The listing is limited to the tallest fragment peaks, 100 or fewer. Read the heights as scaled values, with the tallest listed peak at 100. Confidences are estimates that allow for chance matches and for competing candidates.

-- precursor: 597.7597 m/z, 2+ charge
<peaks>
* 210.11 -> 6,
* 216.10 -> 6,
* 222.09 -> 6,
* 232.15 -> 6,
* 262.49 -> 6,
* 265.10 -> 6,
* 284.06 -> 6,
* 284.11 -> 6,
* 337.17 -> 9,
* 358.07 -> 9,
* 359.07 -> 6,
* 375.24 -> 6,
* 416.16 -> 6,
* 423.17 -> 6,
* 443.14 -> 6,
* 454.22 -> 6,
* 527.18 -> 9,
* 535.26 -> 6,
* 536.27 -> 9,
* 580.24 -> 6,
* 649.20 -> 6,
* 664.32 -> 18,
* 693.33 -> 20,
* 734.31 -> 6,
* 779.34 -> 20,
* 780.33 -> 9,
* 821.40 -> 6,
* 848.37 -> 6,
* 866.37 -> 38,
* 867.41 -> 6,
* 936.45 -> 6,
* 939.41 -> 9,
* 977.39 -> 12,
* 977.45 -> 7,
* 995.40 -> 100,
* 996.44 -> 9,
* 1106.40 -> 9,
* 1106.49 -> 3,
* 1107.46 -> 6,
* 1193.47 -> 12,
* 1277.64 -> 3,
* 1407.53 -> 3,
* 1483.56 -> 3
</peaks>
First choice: AQESDEC[+57.0215]LSR, probability 0.99
Modified residues: carbamidomethylation on C7; Precursor mass error: +5.5 ppm; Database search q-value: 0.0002; Observed mass: 1193.505 Da; Stretches of unproven order: A1-Q2, L8-R10
Fragment matches: y3 +LSR = 375.24 | y4 +C[+57.0215] = 535.26 | y5 +E = 664.32 | y6 +D = 779.34 | y7 +S = 866.37 | y8 +E = 995.40 | y7-H2O = 848.37 | y8-H2O = 977.39

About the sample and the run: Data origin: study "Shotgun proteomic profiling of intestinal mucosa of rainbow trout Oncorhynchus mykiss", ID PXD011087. Taxonomy: Oncorhynchus mykiss. Conditions of this sample: material: posterior intestinal mucosa; treatment: Yersinia ruckeri biotype 1 (CSF007-82) bath exposure; time: 3 days post exposure; extract: FASP tryptic digest. Digestion was done with trypsin. Spectra from TripleTOF 5600.